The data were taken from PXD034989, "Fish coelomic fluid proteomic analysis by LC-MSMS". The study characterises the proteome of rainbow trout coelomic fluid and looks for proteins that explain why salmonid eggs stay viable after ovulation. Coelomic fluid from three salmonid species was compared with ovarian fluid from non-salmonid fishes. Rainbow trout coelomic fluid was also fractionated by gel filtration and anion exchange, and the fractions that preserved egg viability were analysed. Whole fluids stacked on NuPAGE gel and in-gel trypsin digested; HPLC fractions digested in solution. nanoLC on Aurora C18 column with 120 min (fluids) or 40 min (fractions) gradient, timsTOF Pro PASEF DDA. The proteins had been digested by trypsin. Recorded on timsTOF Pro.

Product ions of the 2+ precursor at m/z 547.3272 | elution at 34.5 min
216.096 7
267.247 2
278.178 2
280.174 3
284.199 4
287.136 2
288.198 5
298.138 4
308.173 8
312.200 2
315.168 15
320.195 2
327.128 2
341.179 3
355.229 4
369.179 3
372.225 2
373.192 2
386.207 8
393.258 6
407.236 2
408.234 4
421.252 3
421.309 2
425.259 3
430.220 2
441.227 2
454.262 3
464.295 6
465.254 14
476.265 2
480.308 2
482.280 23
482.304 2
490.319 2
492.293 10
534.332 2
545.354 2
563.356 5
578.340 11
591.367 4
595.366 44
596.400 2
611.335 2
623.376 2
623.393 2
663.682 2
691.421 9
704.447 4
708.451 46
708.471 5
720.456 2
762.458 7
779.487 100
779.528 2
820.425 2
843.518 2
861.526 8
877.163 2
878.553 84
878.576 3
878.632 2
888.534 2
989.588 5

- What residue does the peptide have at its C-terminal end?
  Arginine (R)

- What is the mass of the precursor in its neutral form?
  Neutral mass: 1092.640 Da; formula: (m/z − 1.00728) × 2.

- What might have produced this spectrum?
  SQVALLGHIR (99%)

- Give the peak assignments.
  288.20 -> y2; 425.26 -> y3; 482.28 -> y4; 595.37 -> y5; 708.45 -> y6; 779.49 -> y7; 878.55 -> y8; 216.10 -> b2; 315.17 -> b3; 386.21 -> b4; 408.23 -> y3-NH3; 465.25 -> y4-NH3; 578.34 -> y5-NH3; 691.42 -> y6-NH3; 762.46 -> y7-NH3; 861.53 -> y8-NH3; 989.59 -> y9-NH3; 298.14 -> b3-NH3; 369.18 -> b4-NH3; 308.17 -> int. LGH; 421.25 -> int. LLGH

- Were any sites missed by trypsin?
  No.

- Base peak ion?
  For m/z 779.487, the assignment is y7: the last 7 residues (ALLGHIR), charge 1+.